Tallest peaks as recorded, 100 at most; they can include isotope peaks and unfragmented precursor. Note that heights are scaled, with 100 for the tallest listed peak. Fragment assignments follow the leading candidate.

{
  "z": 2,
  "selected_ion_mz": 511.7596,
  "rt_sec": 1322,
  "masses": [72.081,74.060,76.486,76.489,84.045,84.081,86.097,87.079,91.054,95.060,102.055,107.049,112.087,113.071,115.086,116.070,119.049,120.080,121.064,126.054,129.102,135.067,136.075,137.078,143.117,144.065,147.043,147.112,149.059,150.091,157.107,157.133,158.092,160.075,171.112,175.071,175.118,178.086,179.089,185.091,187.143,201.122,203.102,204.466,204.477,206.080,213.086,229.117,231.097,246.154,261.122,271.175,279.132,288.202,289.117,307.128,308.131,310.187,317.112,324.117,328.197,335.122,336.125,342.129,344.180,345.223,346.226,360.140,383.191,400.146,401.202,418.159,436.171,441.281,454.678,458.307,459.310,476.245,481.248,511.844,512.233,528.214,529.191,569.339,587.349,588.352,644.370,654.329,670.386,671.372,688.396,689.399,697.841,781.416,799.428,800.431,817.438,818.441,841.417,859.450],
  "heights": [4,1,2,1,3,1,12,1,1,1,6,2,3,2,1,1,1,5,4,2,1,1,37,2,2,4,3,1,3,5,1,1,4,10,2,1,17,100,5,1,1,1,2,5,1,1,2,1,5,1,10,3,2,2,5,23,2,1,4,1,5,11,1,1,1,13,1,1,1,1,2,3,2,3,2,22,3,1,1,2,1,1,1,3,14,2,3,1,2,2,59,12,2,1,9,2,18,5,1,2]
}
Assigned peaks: 175.118 is y1 +R | 288.202 is y2 +L | 345.223 is y3 +G | 458.307 is y4 +L | 587.349 is y5 +E | 688.396 is y6 +T | 817.438 is y7 +E | 206.080 is b1 +[+42.0106]-Y | 335.122 is b2 +E | 436.171 is b3 +T | 157.107 is y1-H2O | 158.092 is y1-NH3 | 271.175 is y2-NH3 | 328.197 is y3-NH3 | 441.281 is y4-NH3 | 569.339 is y5-H2O | 670.386 is y6-H2O | 671.372 is y6-NH3 | 799.428 is y7-H2O | 317.112 is b2-H2O | 418.159 is b3-H2O | 178.086 is a1 | 307.128 is a2 | 143.117 is LG-CO internal | 171.112 is LG internal | 203.102 is ET-CO internal | 213.086 is ET-H2O internal | 231.097 is ET internal | 342.129 is ETE-H2O internal | 344.180 is TEL internal | 360.140 is ETE internal | 401.202 is TELG internal | 74.060 is T immonium | 84.045 is E-H2O immonium | 86.097 is L/I immonium | 102.055 is E immonium | 112.087 is R-NH3 immonium | 136.075 is Y immonium | 137.078 is Y immonium+i | 179.089 is a1+i | 308.131 is a2+i | 336.125 is b2+i | 346.226 is y3+i | 459.310 is y4+i | 588.352 is y5+i | 689.399 is y6+i | 800.431 is y7-H2O+i | 818.441 is y7+i
Peptide: [+42.0106]-YETELGLR
Posterior probability: 85%
Also possible: none in contention
Share of listed intensity explained: 80%
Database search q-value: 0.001
Protein match: Keratin, type I cuticular Ha1 (Krt31, Q61765)
Neutral mass: 1021.505 Da
Order taken from the database: none

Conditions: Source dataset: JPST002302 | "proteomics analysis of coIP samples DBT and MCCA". Sample species: Mus musculus. Conditions of this sample: genotype: wild type; treatment: anti-MCCA antibody pull-down. The peptides result from digestion with trypsin. Setup: Q Exactive, HCD.